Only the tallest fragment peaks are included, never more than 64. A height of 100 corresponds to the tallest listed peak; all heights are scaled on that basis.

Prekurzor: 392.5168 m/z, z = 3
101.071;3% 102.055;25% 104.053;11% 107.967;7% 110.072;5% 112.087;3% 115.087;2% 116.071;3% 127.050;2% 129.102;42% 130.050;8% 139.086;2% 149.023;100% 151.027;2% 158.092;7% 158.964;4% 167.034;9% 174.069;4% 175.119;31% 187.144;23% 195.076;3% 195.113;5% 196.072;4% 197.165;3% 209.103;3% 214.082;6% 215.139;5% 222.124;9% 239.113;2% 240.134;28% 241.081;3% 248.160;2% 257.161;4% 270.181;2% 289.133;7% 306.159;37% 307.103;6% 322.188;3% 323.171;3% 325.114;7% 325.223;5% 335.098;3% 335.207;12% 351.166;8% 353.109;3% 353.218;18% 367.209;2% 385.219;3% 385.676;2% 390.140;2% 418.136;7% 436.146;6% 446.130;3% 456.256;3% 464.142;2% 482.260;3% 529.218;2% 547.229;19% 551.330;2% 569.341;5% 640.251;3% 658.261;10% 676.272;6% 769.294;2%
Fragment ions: 102.055: a1 | 104.053: immonium M | 112.087: immonium R-NH3 | 158.092: y1-NH3 | 175.119: y1 | 240.134: b2-H2O | 289.133: y2-NH3 | 306.159: y2 | 353.218: b3-H2O | 482.260: b4-H2O | 529.218: y5-H2O | 547.229: y5 | 658.261: y6-H2O | 676.272: y6
Candidate peptides:
#1 EKIEEN[Ammonia-loss]GSMR: 40%
Precursor neutral mass: 1174.529 Da

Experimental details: The material is from Rattus norvegicus. Experimental condition: method: nanoLC-MS/MS, data-dependent acquisition, label-free. The proteins were cleaved with trypsin.